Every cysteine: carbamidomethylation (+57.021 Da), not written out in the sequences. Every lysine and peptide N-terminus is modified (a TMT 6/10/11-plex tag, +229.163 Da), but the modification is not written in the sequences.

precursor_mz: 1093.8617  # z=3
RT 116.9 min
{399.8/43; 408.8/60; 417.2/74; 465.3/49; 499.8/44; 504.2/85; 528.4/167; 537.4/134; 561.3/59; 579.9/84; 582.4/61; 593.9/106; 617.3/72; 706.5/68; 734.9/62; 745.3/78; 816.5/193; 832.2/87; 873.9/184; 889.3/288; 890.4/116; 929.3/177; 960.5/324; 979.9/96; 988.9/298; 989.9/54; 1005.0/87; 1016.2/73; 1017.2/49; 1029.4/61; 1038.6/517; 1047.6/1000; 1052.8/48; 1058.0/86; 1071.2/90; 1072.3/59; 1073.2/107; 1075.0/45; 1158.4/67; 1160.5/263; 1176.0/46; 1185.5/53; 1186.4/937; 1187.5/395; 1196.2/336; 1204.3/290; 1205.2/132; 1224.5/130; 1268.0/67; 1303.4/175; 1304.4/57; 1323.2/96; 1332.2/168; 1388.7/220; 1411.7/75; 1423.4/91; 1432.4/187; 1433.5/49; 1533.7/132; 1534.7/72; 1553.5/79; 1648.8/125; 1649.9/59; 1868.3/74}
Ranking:
* SGAHSFISGLPQGYDTEVDEAGSQLSGGQR | 0.99
Chemical formula: C136[13C]4H216N39[15N]O51; Calculated monoisotopic mass: 3278.5643 Da; Explained intensity: 86%; Bonds covered: 18 of 29; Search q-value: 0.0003; From protein: Antigen peptide transporter 1 (TAP1, Q03518); Species: Homo sapiens
What each peak is: y5 504.2, y6 +L 617.3, y7 +Q 745.3, y8 +S 832.2, y9 +G 889.3, y10 +A 960.5, y12 +DE 1204.3, y13 +V 1303.4, y14 +E 1432.4, y15 +T 1533.7, y16 +D 1648.8, y20^2 1047.6, y23^2 +SGL 1176.0, b6^2 408.8, b7 +I 929.3, b7^2 465.3, b8 +S 1016.2, b9 +G 1073.2, b9^2 537.4, b10 +L 1186.4, b10^2 593.9, b12 +PQ 1411.7, b12^2 706.5, b13^2 +G 734.9, b15^2 +YD 873.9, b17^2 +TE 988.9, b18^2 +V 1038.6, b20^2 +DE 1160.5, b21^2 +A 1196.2, b22^2 +G 1224.5, b23^2 +S 1268.0, b24^2 +Q 1332.2, b25^2 +L 1388.7, b17-H2O^2 979.9, b18-H2O^2 1029.4, b24-H2O^2 1323.2, a10 1158.4, b26-H2O^2 or b26-NH3^2 1423.4, y9 isotope 890.4, b8 isotope 1017.2, b10 isotope 1187.5, y12 isotope 1205.2, y13 isotope 1304.4, y14 isotope 1433.5, y15 isotope 1534.7, y16 isotope 1649.9

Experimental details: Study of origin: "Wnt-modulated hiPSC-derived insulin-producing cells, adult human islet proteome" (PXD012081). The sample originates from Homo sapiens. Sample conditions: run type: fraction series; material: hiPSC-derived pancreatic endocrine cells and adult pancreatic islets (mixed in TMT pool); extract: basic pH reversed-phase peptide fraction. Proteins were cut into peptides with trypsin. Mass spectrometer Orbitrap Fusion, fragmentation CID. Fragment masses are of low resolution, good to about 0.5 m/z.